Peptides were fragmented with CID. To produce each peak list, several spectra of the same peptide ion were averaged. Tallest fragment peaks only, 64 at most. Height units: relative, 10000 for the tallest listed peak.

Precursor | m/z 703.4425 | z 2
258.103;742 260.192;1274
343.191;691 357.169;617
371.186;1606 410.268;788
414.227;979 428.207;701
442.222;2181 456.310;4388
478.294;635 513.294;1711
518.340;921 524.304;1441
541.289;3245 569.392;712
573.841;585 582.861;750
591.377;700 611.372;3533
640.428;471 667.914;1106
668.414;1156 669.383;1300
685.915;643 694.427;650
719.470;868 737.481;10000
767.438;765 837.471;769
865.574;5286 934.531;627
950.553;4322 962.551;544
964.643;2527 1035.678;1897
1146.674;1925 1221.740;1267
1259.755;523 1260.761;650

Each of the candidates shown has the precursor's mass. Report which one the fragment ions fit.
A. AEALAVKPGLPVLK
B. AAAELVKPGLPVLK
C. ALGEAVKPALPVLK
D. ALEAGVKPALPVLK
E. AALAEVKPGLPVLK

Final answer: C, ALGEAVKPALPVLK.

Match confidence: very strong
Marked peaks: [(260.192, "y_2"), (456.310, "y_4"), (569.392, "y_5"), (640.428, "y_6"), (737.481, "y_7"), (865.574, "y_8"), (964.643, "y_9"), (1035.678, "y_10"), (518.340, "y_10 2+"), (582.861, "y_11 2+"), (1221.740, "y_12"), (611.372, "y_12 2+"), (667.914, "y_13 2+"), (371.186, "b_4"), (442.222, "b_5"), (541.289, "b_6"), (669.383, "b_7"), (837.471, "b_9"), (950.553, "b_10"), (524.304, "b_11 2+"), (1146.674, "b_12"), (573.841, "b_12 2+"), (1259.755, "b_13"), (343.191, "a_4"), (414.227, "a_5"), (513.294, "a_6"), (694.427, "prec-H2O 2+"), (258.103, "int(GEA)"), (357.169, "int(GEAV)"), (410.268, "int(KPAL)"), (478.294, "int(PALPV)"), (591.377, "int(PALPVL)"), (668.414, "y_13 2+ iso1"), (1260.761, "b_13 iso1")]